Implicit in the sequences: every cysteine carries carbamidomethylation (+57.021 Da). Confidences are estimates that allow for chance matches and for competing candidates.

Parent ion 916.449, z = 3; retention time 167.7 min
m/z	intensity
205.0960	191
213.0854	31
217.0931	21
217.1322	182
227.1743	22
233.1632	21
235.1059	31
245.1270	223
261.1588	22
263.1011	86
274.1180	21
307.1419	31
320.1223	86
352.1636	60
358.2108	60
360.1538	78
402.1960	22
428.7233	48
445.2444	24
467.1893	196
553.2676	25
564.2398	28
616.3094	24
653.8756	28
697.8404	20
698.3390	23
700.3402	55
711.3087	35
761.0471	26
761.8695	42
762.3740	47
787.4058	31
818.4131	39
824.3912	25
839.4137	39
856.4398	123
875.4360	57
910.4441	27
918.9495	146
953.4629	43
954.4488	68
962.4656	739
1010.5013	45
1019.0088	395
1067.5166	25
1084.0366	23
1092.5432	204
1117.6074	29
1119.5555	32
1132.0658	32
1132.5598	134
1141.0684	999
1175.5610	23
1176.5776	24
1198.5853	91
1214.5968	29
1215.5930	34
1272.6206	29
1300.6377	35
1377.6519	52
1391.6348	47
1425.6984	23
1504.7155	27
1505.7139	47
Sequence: FGFDPFISSNIQYFLDRFYTNR (0.99)
Modifications: none
Chemical formula: C131H179N31O35
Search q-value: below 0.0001
Source protein: [Pyruvate dehydrogenase (acetyl-transferring)] kinase isozyme 3, mitochondrial (Pdk3, Q922H2)
Residues: 137-158
Protein's organism: Mus musculus
Measured neutral mass: 2746.325 Da
Order not shown by the fragments: F14-D16, Y19-R22
Assignments: [(553.27, "y4+"), (700.34, "y5+"), (856.44, "y6+"), (428.72, "y6++"), (616.31, "y9++"), (697.84, "y10++"), (761.87, "y11++"), (818.41, "y12++"), (875.44, "y13++"), (918.95, "y14++"), (962.47, "y15++"), (1019.01, "y16++"), (1092.54, "y17++"), (1141.07, "y18++"), (1198.59, "y19++"), (1300.64, "y21++"), (205.10, "b2+"), (352.16, "b3+"), (467.19, "b4+"), (564.24, "b5+"), (711.31, "b6+"), (824.39, "b7+"), (839.41, "y6-NH3+"), (953.46, "y7-H2O+"), (954.45, "y7-NH3+"), (1067.52, "y8-NH3+"), (1214.60, "y9-NH3+"), (1377.65, "y10-NH3+"), (1504.72, "y11-H2O+"), (1505.71, "y11-NH3+"), (1010.50, "y16-NH3++"), (1084.04, "y17-NH3++"), (1132.07, "y18-H2O++"), (1132.56, "y18-NH3++"), (910.44, "parent-H2O+++"), (213.09, "internal DP"), (217.13, "internal PF-CO"), (233.16, "internal FI-CO"), (235.11, "internal FD-CO"), (245.13, "internal PF"), (261.16, "internal FI"), (263.10, "internal FD"), (320.12, "internal GFD"), (358.21, "internal PFI"), (360.15, "internal FDP"), (402.20, "internal ISSN"), (445.24, "internal PFIS"), (698.34, "y10++ 13C"), (762.37, "y11++ 13C"), (1215.59, "y9-NH3+ 13C")]

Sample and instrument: The sample material stems from Mus musculus. Sample conditions: genotype: wild type. The sample was digested using trypsin. Acquisition details: instrument Q Exactive Plus, fragmentation HCD.